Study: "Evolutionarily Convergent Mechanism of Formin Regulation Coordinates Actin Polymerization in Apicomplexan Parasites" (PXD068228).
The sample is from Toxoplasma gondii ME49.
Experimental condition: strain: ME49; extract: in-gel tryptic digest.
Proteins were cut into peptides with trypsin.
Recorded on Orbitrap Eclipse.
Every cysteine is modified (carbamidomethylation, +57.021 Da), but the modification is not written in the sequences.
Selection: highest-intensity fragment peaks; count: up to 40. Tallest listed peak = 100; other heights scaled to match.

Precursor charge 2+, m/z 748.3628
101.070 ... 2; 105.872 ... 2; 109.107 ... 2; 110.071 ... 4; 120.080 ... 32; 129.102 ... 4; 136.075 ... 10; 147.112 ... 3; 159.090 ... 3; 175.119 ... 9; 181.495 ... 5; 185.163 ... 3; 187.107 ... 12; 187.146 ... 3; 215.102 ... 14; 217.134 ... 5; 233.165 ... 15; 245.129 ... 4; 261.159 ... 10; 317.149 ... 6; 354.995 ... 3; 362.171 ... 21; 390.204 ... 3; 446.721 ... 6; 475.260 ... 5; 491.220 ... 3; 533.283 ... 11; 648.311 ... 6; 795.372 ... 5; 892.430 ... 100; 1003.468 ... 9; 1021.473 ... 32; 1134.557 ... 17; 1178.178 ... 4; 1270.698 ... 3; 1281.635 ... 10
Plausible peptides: {"DVFLEPFDTAWR": 0.99}
Monoisotopic mass: 1494.7143 Da | Precursor error: -2.2 ppm | Cleavages seen: 8 of 11 | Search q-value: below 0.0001 | Species: Toxoplasma gondii | Precursor neutral mass: 1494.711 Da | Residues whose order the peaks leave open: D1-V2, T9-W11
Fragment annotation:
120.080  imm. F
159.090  imm. W
175.119  y1
187.107  a2
215.102  b2
217.134  internal PF-CO
233.165  internal FL-CO
245.129  internal PF
261.159  internal FL
362.171  b3
390.204  internal FLE
446.721  y7++
475.260  b4
533.283  y4
648.311  y5
795.372  y6
892.430  y7
1003.468  y8-H2O
1021.473  y8
1134.557  y9
1281.635  y10